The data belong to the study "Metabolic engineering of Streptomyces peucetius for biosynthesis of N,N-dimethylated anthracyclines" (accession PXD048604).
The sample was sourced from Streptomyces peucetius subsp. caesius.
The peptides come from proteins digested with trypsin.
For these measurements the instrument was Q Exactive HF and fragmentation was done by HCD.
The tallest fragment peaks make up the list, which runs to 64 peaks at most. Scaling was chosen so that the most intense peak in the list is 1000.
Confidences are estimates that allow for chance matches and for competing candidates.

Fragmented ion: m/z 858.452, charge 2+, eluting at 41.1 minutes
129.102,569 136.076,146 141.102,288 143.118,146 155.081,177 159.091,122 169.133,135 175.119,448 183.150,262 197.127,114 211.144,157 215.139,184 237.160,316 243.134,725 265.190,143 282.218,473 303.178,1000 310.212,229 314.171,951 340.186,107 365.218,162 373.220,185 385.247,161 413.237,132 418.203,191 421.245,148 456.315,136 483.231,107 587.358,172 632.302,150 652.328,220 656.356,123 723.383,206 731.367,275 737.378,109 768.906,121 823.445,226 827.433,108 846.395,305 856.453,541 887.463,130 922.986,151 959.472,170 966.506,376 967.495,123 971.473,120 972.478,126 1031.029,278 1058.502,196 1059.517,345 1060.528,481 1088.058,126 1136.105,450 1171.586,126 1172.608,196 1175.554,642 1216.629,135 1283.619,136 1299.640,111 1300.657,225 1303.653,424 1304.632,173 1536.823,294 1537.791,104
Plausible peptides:
1) LEAVKDTLDVVDDQR (confidence 0.90)
Modified residues: none
Molecular formula: C72H122N20O28
Bonds covered: 12 of 14
Source protein: dTDP-4-dehydrorhamnose reductase (rfbD, A0ABY6I531)
Organism: Streptomyces peucetius
Measured neutral mass: 1714.889 Da
Order taken from the database: L1-E2, V11-D12
Assignments:
ion	m/z
y1	175.12
a2	215.14
b2	243.13
y2	303.18
b3	314.17
a4	385.25
b4	413.24
y3	418.20
y5	632.30
y11++	652.33
b6	656.36
y6	731.37
y13++	737.38
y7	846.40
y8	959.47
y9	1060.53
y10	1175.55
y11	1303.65